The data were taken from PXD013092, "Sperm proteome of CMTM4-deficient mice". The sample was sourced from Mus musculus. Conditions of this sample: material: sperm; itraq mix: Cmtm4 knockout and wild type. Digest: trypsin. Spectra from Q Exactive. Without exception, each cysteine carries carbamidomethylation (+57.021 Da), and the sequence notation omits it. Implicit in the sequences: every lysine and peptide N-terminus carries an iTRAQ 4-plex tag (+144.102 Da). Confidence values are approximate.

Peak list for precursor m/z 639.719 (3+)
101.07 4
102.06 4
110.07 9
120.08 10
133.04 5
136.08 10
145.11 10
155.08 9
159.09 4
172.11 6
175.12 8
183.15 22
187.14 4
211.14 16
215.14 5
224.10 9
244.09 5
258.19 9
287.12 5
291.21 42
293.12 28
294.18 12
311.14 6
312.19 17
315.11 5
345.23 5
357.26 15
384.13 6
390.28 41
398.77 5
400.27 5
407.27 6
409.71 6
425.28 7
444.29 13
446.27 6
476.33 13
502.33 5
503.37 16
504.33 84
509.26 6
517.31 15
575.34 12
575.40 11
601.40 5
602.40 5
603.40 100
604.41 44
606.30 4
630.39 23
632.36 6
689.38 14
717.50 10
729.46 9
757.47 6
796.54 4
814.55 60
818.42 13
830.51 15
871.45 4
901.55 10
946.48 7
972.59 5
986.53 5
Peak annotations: Imm-F at 120.08 | Imm-C(cam) at 133.04 | tag ion at 145.11 | internal PG at 155.08 | internal PL-CO at 183.15 | internal LT-CO at 187.14 | internal PL at 211.14 | internal LT at 215.14 | b1 at 258.19 | y1 at 291.21 | internal PLT-H2O at 294.18 | internal PLT at 312.19 | internal PGC at 315.11 | b2 at 357.26 | y2 at 390.28 | y6-H2O 2+ at 398.77 | internal PLTI at 425.28 | a3 at 476.33 | y3 at 503.37 | b3 at 504.33 | a4 at 575.40 | b4 at 603.40 | y4 at 604.41 | y5 at 717.50 | b6 at 757.47 | y6-H2O at 796.54 | y6 at 814.55 | b8-H2O at 986.53
Peptide: IVFVPGCSVPLTIVK (confidence 99%)
Formula: C85[13C]6H153N19[15N]2O21S | Calculated mass: 1916.1413 Da | Matched intensity: 66% | Organism: Mus musculus | Neutral mass: 1916.135 Da | Order taken from the database: P5-G6, C7-V9